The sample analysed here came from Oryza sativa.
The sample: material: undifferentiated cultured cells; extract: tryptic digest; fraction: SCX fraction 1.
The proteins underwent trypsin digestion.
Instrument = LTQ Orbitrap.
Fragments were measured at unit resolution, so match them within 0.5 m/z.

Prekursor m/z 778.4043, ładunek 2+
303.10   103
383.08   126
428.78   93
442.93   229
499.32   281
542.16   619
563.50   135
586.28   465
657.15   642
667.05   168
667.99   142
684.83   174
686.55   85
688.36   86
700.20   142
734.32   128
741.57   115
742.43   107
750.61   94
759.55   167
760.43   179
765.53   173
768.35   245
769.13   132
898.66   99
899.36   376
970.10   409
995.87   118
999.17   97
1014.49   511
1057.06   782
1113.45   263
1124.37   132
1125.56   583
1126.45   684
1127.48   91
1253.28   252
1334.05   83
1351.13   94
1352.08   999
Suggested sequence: [-17.0265]-QPAYVDLEASPVVGK (0.99)
Modifications: cyclisation to pyroglutamate on the N-terminus; Elemental formula: C71H110N16O23; Share of listed intensity explained: 50%; Cleavages seen: 6 of 14; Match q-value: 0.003
Annotated peaks:
303.10   103 <y3>
383.08   126 <?>
428.78   93 <?>
442.93   229 <b4>
499.32   281 <y5>
542.16   619 <b5>
563.50   135 <?>
586.28   465 <y6>
657.15   642 <y7 or b6>
667.05   168 <?>
667.99   142 <?>
684.83   174 <?>
686.55   85 <?>
688.36   86 <?>
700.20   142 <?>
734.32   128 <?>
741.57   115 <?>
742.43   107 <?>
750.61   94 <?>
759.55   167 <?>
760.43   179 <?>
765.53   173 <?>
768.35   245 <y8-H2O>
769.13   132 <?>
898.66   99 <?>
899.36   376 <y9>
970.10   409 <b9>
995.87   118 <?>
999.17   97 <?>
1014.49   511 <y10>
1057.06   782 <b10>
1113.45   263 <y11>
1124.37   132 <?>
1125.56   583 <?>
1126.45   684 <?>
1127.48   91 <?>
1253.28   252 <b12>
1334.05   83 <?>
1351.13   94 <?>
1352.08   999 <?>